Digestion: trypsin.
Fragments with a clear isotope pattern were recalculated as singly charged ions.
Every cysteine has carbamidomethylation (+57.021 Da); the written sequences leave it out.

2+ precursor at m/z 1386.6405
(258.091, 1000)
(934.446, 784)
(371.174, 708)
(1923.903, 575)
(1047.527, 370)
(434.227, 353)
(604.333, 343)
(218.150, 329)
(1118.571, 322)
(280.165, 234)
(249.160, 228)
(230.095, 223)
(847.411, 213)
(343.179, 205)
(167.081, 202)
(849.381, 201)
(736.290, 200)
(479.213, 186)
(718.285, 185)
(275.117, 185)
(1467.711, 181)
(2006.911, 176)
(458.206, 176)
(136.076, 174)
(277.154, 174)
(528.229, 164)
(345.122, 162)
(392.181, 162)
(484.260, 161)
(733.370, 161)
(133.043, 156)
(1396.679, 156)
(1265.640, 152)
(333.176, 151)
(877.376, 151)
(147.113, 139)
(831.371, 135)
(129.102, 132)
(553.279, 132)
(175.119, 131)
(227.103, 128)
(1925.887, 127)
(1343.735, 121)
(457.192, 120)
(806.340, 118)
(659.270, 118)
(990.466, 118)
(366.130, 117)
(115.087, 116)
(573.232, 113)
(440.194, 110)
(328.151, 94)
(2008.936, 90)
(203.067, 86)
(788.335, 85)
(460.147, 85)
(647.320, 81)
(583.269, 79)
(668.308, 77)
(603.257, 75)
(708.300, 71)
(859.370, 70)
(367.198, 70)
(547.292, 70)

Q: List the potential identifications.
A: IYDSPCLPETEAMFAISNEGITDAK (0.99)

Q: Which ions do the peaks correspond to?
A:
129.102 y1-H2O
133.043 imm. C(cam)
136.076 imm. Y
147.113 y1
203.067 internal DS
218.150 y2
227.103 internal PE
230.095 internal PC-CO
249.160 a2
258.091 internal PC
277.154 b2
328.151 internal PET
333.176 y3
345.122 internal SPC
366.130 internal YDS
371.174 internal PCL
392.181 b3
434.227 y4
457.192 internal PETE
458.206 internal SPCL
460.147 internal DSPC
479.213 b4
528.229 internal PETEA
604.333 y6
659.270 internal PETEAM
708.300 a6
718.285 b6-H2O
733.370 y7
736.290 b6
831.371 b7-H2O
847.411 y8
849.381 b7
934.446 y9
1047.527 y10
1118.571 y11
1265.640 y12
1396.679 y13
1467.711 y14
1923.903 y18
1925.887 b17

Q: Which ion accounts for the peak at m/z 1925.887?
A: m/z 1925.887 is labelled b17, which refers to the first 17 residues (IYDSPCLPETEAMFAIS), charge 1+.

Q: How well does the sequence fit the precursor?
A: The deviation from the calculated m/z of 1386.6408 is -0.2 ppm.